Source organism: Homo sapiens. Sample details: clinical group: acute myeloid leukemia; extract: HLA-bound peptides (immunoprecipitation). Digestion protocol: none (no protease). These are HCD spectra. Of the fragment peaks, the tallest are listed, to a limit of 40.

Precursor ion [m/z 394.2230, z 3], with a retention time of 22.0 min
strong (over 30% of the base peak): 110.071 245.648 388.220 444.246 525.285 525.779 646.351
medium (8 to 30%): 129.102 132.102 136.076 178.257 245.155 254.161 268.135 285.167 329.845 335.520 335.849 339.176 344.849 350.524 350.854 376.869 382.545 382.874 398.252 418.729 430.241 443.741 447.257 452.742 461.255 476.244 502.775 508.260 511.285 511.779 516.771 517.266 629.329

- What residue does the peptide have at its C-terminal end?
  Leucine or isoleucine, written L/I.

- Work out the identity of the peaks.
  [(132.102, "y1 +L"), (646.351, "y5"), (285.167, "b2 +QR"), (398.252, "b3 +I"), (461.255, "b7(2+)"), (525.285, "b8(2+) +Q"), (629.329, "y5-17"), (452.742, "b7-17(2+)"), (516.771, "b8-17(2+)"), (388.220, "prec-18(3+)"), (110.071, "imm H")]

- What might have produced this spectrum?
  * QRIHTREQL [0.99]

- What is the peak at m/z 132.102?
  m/z 132.102 is y1: the last residue (L), charge 1+.